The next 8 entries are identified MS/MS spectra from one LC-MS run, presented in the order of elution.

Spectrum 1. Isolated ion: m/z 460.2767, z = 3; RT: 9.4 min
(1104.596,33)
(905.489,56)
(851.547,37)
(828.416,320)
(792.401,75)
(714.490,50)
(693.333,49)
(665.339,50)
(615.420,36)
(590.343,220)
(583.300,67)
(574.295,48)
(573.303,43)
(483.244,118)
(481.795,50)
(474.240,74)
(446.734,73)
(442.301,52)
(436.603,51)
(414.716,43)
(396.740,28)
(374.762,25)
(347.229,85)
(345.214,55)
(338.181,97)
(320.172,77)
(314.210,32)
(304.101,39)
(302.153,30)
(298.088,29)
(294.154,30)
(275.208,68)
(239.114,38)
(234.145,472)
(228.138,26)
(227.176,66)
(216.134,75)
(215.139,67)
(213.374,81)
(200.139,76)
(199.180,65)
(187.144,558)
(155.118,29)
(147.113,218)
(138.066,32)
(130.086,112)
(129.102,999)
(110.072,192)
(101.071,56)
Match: AKAEQHVQVIKK
Estimated probability: 99%
Modifications: none | Elemental formula: C61H107N19O17 | Error: -0.7 ppm | Neutral mass: 1377.808 Da
Annotated peaks: Imm-Q 101.071, Imm-H 110.072, y1-H2O 129.102, y1-NH3 130.086, y1 147.113, b2 200.139, y2 275.208, b8++ 446.734, y8-NH3++ 481.795, y10++ 590.343, y5 615.420, b6 665.339, y6 714.490, y7 851.547

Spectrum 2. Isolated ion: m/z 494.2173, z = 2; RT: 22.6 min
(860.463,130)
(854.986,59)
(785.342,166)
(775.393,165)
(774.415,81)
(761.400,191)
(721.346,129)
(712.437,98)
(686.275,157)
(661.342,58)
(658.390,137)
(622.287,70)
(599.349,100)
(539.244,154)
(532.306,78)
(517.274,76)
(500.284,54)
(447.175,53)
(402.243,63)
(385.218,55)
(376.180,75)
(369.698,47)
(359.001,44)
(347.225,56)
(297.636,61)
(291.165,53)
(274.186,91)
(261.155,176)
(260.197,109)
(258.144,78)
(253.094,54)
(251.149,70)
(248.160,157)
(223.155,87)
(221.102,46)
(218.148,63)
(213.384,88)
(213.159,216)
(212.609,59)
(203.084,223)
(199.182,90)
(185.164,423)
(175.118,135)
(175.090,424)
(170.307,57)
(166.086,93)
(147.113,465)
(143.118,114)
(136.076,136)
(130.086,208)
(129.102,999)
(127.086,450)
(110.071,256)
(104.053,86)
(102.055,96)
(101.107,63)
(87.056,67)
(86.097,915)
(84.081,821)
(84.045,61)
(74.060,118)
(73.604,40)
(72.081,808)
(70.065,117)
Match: AMVM[Oxidation]YDNK
Estimated probability: 99%
Modifications: oxidation on M4 | Elemental formula: C41H66N10O14S2 | Error: -0.1 ppm | Neutral mass: 986.420 Da
Annotated peaks: Imm-V 72.081, Imm-K-NH3 84.081, Imm-N 87.056, Imm-K 101.107, Imm-M 104.053, y1-H2O 129.102, y1-NH3 130.086, Imm-Y 136.076, y1 147.113, a2 175.090, b2 203.084, y2 261.155, y3 376.180, y4 539.244, y5 686.275, y6-CH4SO 721.346, y6 785.342

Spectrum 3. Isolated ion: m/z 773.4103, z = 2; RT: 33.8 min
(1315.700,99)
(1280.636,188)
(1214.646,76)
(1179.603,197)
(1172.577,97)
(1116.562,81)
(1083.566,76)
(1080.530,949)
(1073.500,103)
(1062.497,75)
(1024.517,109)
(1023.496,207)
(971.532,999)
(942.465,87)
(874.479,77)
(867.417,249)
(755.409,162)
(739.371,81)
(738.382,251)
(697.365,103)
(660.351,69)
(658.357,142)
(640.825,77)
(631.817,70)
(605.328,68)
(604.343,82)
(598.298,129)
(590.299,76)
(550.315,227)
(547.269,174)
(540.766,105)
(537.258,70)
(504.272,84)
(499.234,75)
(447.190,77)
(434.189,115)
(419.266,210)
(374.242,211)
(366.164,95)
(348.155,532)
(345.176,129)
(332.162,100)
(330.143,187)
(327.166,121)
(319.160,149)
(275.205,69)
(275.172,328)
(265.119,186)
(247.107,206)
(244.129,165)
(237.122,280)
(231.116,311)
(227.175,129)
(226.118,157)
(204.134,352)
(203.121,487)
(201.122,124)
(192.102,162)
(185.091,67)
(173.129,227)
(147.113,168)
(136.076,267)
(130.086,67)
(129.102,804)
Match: MVTDKPGNVMVVAGK
Estimated probability: 99%
Modifications: none | Elemental formula: C66H116N18O20S2 | Error: +0.4 ppm | Neutral mass: 1544.806 Da
Annotated peaks: y1-H2O 129.102, y1-NH3 130.086, y1 147.113, a2 203.121, y2 204.134, b2 231.116, y3 275.172, internal TDK-H2O 327.166, b3 332.162, internal TDK 345.176, y4 374.242, b4 447.190, internal PGNVM 499.234, b10++ 537.258, y11++ 550.315, internal PGNVMV 598.298, y6 604.343, y13++ 658.357, y9 874.479, b9 942.465, y10 971.532, b10 1073.500, b11 1172.577, y12 1214.646, y13 1315.700

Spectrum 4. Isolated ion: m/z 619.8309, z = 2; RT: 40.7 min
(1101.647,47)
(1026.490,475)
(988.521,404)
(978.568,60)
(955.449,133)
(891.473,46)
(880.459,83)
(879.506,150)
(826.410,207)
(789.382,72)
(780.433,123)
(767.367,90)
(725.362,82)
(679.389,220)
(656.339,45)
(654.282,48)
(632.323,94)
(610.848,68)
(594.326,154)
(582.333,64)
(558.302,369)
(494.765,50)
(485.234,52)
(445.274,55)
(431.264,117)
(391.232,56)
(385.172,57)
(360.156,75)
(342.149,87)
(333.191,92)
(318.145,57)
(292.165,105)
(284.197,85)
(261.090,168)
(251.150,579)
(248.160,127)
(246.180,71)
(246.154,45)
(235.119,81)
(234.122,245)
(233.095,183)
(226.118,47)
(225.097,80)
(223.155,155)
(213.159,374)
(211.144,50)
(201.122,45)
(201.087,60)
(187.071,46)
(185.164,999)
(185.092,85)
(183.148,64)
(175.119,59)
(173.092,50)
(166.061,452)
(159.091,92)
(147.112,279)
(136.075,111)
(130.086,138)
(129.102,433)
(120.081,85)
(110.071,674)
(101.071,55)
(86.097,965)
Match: VIAETMYGNIK
Estimated probability: 90%
Modifications: none | Elemental formula: C55H91N13O17S | Error: +7.7 ppm | Neutral mass: 1237.647 Da
Annotated peaks: Imm-L/I 86.097, y1-H2O 129.102, y1-NH3 130.086, Imm-Y 136.075, y1 147.112, a2 185.164, b2 213.159, b3 284.197, y4 431.264, y5 594.326, y6 725.362, y7 826.410, y8 955.449, y9 1026.490

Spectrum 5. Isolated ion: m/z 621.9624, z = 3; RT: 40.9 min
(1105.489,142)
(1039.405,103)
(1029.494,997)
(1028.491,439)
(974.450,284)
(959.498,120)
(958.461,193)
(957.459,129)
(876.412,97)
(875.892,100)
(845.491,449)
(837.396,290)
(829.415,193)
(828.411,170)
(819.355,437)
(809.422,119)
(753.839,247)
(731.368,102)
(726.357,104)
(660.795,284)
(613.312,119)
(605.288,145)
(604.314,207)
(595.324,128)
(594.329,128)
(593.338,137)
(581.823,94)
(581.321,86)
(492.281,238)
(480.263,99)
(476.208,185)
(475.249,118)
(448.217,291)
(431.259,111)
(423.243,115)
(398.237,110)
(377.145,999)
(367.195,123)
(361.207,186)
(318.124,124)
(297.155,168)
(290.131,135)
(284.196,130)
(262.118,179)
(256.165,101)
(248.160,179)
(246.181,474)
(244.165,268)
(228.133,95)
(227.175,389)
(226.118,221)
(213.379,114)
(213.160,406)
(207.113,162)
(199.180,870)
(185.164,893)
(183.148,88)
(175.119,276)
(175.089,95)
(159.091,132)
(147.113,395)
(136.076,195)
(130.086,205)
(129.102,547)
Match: ILMWSQMHGNESTTTK
Estimated probability: 99%
Modifications: none | Elemental formula: C79H126N22O26S2 | Error: -0.1 ppm | Neutral mass: 1862.865 Da
Annotated peaks: y1-H2O 129.102, y1-NH3 130.086, y1 147.113, Imm-W 159.091, a2 199.180, b2 227.175, y2 248.160, b5-H2O 613.312, y12++ 660.795, y13++ 753.839, y14++ 819.355, y8 837.396, y15++ 875.892, y9 974.450, y10 1105.489

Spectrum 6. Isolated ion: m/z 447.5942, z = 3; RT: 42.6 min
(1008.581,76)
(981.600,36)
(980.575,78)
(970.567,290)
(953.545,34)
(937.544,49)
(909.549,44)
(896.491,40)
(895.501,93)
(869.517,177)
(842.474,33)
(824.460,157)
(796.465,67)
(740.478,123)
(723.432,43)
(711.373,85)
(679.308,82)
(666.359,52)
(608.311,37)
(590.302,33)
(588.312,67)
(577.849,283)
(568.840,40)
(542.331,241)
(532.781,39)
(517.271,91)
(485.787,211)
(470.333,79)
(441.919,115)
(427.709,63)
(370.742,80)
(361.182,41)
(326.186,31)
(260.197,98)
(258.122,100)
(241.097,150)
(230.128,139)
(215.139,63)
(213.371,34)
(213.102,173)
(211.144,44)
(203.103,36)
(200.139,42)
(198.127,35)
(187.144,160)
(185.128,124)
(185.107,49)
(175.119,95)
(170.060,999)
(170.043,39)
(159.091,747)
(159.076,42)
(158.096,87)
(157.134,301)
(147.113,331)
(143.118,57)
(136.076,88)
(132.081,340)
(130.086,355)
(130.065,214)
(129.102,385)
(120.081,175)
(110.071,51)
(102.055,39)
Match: WALTENRPLIK
Estimated probability: 99%
Modifications: none | Elemental formula: C62H101N17O16 | Error: -0.3 ppm | Neutral mass: 1339.761 Da
Annotated peaks: Imm-E 102.055, y1-H2O 129.102, y1-NH3 130.086, y1 147.113, internal AL-CO 157.134, Imm-W 159.091, internal AL 185.128, y3++ 187.144, internal PL 211.144, internal LT 215.139, a2 230.128, b2 258.122, y2 260.197, y6++ 370.742, b7-NH3++ 427.709, precursor-NH3+++ 441.919, y4 470.333, y8++ 485.787, b9-NH3++ 532.781, y9++ 542.331, y10-H2O++ 568.840, y10++ 577.849, y6 740.478, y7 869.517, y8-NH3 953.545, y8 970.567

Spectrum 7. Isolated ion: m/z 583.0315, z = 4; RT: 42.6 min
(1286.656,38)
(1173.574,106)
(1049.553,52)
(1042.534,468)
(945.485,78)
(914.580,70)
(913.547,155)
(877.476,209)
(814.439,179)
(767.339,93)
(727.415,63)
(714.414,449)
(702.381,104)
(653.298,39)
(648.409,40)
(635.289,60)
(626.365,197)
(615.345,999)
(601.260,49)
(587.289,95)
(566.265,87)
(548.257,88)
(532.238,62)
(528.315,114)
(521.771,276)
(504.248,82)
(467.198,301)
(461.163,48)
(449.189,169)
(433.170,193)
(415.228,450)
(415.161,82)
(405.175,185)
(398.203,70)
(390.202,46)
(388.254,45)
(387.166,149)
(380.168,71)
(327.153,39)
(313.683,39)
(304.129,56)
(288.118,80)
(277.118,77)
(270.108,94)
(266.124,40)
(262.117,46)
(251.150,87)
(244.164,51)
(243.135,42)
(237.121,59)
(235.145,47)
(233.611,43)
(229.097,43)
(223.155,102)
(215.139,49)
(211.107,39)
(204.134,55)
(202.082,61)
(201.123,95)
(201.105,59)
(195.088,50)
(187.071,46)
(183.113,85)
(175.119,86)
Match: HGANSVSNFEIMPMSTPERPK
Estimated probability: 99%
Modifications: none | Elemental formula: C99H157N29O32S2 | Error: -0.9 ppm | Neutral mass: 2328.097 Da
Annotated peaks: b2 195.088, y2 244.164, b3 266.124, y5++ 313.683, b7++ 327.153, b4 380.168, internal FEI 390.202, b5-H2O 449.189, b5 467.198, internal NFEI 504.248, y9++ 521.771, b6-H2O 548.257, b6 566.265, y10++ 587.289, y5 626.365, b7-H2O 635.289, b7 653.298, y6 727.415, b8 767.339, y7 814.439, y8 945.485, y9 1042.534, y10 1173.574, y11 1286.656

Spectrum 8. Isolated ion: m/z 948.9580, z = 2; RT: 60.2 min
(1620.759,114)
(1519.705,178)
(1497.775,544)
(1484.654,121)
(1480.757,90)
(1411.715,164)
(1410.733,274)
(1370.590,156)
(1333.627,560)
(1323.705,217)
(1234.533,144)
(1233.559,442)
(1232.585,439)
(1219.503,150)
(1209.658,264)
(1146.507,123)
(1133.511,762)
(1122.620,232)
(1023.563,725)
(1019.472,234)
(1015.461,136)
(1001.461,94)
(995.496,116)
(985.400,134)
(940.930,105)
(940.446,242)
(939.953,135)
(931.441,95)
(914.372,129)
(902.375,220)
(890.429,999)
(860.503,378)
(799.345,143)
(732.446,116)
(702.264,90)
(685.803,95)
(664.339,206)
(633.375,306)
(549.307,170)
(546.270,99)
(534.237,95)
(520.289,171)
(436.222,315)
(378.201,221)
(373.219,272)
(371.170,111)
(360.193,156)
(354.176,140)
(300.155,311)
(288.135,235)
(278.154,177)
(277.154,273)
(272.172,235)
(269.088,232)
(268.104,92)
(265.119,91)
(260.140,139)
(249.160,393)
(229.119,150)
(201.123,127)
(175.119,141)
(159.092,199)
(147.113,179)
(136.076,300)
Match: IYTWTVNEPADIEAM[Oxidation]K
Estimated probability: 98%
Modifications: oxidation on M15 | Elemental formula: C85H129N19O28S | Error: +2.1 ppm | Neutral mass: 1895.901 Da
Annotated peaks: Imm-Y 136.076, y1 147.113, Imm-W 159.092, a2 249.160, b2 277.154, internal ADI 300.155, b3-H2O 360.193, b3 378.201, b4-H2O 546.270, y8 890.429, precursor-H2O++ 939.953, precursor-NH3++ 940.446, y9-H2O 1001.461, y9 1019.472, y10 1133.511, y11 1232.585, y12 1333.627, y13 1519.705, y14 1620.759

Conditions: Species: Maribacter sp. MAR_2009_72. Recorded for this sample: strain: MAR_2009_72 (DSM 29384); material: cells; medium: HaHa_100V with 0.3 g/L casamino acids; treatment: galactose; dose: 2 g/L; time: harvest at OD600 0.25. Cleaved with trypsin. These are HCD spectra acquired on Q Exactive HF.